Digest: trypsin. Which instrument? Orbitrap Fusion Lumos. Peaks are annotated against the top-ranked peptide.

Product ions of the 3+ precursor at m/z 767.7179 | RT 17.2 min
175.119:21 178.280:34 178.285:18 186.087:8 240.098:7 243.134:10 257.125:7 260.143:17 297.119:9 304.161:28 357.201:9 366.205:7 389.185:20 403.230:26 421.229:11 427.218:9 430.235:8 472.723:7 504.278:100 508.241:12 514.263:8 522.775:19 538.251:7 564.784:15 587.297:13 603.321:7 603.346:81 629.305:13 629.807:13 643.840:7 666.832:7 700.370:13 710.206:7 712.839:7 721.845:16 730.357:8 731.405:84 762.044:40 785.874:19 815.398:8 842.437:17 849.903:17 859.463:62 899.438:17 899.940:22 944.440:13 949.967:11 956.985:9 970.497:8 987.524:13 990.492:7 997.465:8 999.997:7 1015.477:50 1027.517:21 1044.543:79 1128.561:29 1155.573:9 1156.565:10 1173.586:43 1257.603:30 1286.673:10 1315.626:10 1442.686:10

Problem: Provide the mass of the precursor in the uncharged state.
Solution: 2300.132 Da, found by subtracting 1.00728 from the m/z and multiplying the difference by 3.

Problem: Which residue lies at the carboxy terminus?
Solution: R = arginine.

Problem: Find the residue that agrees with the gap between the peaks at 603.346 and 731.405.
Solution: Difference 128.059, in line with glutamine (Q) (residue mass 128.059).

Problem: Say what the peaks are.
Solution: y1 +R at 175.12 | y2 +E at 304.16 | y3 +V at 403.23 | y4 +T at 504.28 | y5 +V at 603.35 | y6 +Q at 731.41 | y6²⁺ at 366.21 | y7 +Q at 859.46 | y7²⁺ at 430.24 | y8 +Q at 987.52 | y9 +G at 1044.54 | y9²⁺ at 522.78 | y10 +E at 1173.59 | y11 +L at 1286.67 | y11²⁺ at 643.84 | y17²⁺ at 956.99 | b2 +MK at 260.14 | b3 +E at 389.19 | b6 +PTL at 700.37 | b7 +D at 815.40 | b8 +E at 944.44 | b8²⁺ at 472.72 | b9 +A at 1015.48 | b9²⁺ at 508.24 | b10 +L at 1128.56 | b10²⁺ at 564.78 | b11 +E at 1257.60 | b11²⁺ at 629.31 | b13 +GQ at 1442.69 | b13²⁺ at 721.85 | b14²⁺ +Q at 785.87 | b15²⁺ +Q at 849.90 | b16²⁺ +V at 899.44 | b17²⁺ +T at 949.97 | y6-H2O²⁺ at 357.20 | y7-NH3 at 842.44 | y7-H2O²⁺ at 421.23 | y8-NH3 at 970.50 | y9-NH3 at 1027.52 | y9-NH3²⁺ at 514.26 | y10-H2O at 1155.57 | y10-NH3 at 1156.57 | y16-NH3²⁺ at 899.94 | b9-H2O at 997.47 | b13-H2O²⁺ at 712.84 | b18-H2O²⁺ at 990.49 | precursor-NH3³⁺ at 762.04 | int(GQ) at 186.09 | int(LE) at 243.13 | int(QQ) at 257.13 | int(PTLD) at 427.22 | b11²⁺ M+1 at 629.81

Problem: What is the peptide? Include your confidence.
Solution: MKEPTLDEALEGQQQVTVER
Conf.: 99%
Alternatives: none

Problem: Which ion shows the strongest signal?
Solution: The ion y4 gives the peak at m/z 504.278; it corresponds to the last 4 residues (TVER), charge 1+.

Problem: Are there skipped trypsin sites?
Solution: 1 altogether: after K2.

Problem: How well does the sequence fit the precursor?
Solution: theoretical_mz=767.7179; error=0.0 ppm.